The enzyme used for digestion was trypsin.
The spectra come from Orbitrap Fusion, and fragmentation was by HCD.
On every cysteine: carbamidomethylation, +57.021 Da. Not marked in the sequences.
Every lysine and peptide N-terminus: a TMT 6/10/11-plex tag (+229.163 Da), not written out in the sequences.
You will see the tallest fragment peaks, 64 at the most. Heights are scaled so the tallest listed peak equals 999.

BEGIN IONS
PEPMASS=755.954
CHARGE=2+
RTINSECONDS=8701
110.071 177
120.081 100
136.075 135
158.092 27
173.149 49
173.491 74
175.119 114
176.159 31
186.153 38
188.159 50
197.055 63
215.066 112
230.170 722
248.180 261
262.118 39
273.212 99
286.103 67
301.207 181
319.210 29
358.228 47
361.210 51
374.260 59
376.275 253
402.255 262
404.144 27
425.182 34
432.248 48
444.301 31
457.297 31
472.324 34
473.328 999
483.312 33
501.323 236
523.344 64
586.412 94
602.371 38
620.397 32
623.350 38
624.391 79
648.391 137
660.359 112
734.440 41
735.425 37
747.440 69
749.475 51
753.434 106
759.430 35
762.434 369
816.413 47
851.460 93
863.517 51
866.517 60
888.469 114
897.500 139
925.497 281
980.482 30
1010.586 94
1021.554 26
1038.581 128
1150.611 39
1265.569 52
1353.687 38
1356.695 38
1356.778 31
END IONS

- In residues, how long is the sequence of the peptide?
  9 amino acid residues.

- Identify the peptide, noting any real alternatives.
  1. ATVFNYLPK (confidence 0.99)

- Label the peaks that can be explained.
  376.275 (y1), 473.328 (y2), 586.412 (y3), 749.475 (y4), 863.517 (y5), 1010.586 (y6), 301.207 (b1), 402.255 (b2), 501.323 (b3), 648.391 (b4), 762.434 (b5), 925.497 (b6), 1038.581 (b7), 483.312 (b3-H2O), 1021.554 (b7-NH3), 273.212 (a1), 374.260 (a2), 620.397 (a4), 734.440 (a5), 897.500 (a6), 747.440 (p-NH3++), 262.118 (int FN), 425.182 (int FNY), 120.081 (F immonium), 136.075 (Y immonium), 230.170 (whole tag)
Another precursor seems to contribute: MALDVEIATYR/2 at m/z 755.91, with 175.119 (y1), 432.248 (b2), 623.350 (y5), 660.359 (b4), 759.430 (b5), 851.460 (y7), 888.469 (b6), 1150.611 (y10)